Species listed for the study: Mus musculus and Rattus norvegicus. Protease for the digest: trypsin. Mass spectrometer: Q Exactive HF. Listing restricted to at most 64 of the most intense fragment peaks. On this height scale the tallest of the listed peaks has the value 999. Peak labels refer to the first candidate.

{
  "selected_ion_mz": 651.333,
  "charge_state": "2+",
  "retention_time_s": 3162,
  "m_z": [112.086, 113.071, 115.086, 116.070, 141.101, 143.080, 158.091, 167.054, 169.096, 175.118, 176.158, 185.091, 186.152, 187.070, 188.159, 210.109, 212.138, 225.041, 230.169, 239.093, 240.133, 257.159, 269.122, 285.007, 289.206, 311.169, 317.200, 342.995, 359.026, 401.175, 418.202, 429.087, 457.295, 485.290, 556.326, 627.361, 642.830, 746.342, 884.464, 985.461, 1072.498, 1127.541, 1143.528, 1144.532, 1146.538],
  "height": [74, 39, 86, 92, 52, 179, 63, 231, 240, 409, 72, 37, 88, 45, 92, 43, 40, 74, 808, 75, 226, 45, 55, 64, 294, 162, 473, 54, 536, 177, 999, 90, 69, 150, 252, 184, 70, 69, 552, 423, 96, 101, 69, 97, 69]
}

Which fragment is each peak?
[(175.118, "y1 +R"), (418.202, "y4 +GGE"), (746.342, "y8"), (985.461, "y11 +PAA"), (317.200, "b1 +[+229.1629]-S"), (485.290, "b3 +PA"), (556.326, "b4 +A"), (627.361, "b5 +A"), (884.464, "b8 +AAD"), (1127.541, "b11 +GGE"), (158.091, "y1-NH3"), (401.175, "y4-NH3"), (289.206, "a1"), (457.295, "a3"), (115.086, "internal-AA-CO"), (141.101, "internal-PA-CO"), (143.080, "internal-AA"), (169.096, "internal-PA"), (187.070, "internal-AD"), (240.133, "internal-PAA"), (311.169, "internal-PAAA"), (112.086, "immonium R-NH3"), (230.169, "cleaved tag")]

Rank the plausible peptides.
{"[+229.1629]-SPAAAAADGGER": "99%"}

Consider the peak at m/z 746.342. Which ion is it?
The ion at m/z 746.342 is y8, corresponding to the last 8 residues (AAADGGER), charge 1+.